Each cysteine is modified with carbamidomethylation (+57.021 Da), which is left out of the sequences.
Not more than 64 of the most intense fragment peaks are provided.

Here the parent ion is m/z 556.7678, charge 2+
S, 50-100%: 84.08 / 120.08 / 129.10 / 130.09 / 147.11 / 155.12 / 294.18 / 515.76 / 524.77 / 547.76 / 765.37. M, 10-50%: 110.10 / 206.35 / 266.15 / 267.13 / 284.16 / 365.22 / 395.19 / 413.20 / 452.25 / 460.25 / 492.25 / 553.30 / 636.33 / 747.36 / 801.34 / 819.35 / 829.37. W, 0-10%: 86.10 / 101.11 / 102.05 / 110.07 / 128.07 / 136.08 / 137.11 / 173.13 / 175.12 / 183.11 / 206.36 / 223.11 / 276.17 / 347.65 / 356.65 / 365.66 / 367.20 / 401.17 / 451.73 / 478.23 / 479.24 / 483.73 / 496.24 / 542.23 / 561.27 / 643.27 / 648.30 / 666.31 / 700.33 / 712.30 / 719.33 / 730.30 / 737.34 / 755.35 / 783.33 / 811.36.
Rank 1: (ac)-EKEMTSAFK
Confidence: 0.50
Other candidates: EK(ac)EMTSAFK (0.45)
The peaks do not settle the modification site.
Organism: Mus musculus
Observed mass: 1111.521 Da
Ions assigned (best match): y1 = 147.11 | y2 = 294.18 | y3 = 365.22 | y4 = 452.25 | y5 = 553.30 | b7 = 819.35 | y1-H2O = 129.10 | y1-NH3 = 130.09 | y2-H2O = 276.17 | b4-H2O = 542.23 | b5-H2O = 643.27 | b6-H2O = 730.30 | b6-H2O 2+ = 365.66 | b7-H2O = 801.34 | b7-H2O 2+ = 401.17 | precursor-H2O 2+ = 547.76 | K-NH3 immonium = 84.08 | K immonium = 101.11 | E immonium = 102.05 | F immonium = 120.08

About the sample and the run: The sample was taken from Mus musculus. Sample details: genotype: wild type; treatment: anti-MCCA antibody pull-down. Protease used: trypsin. Measured on Q Exactive (HCD).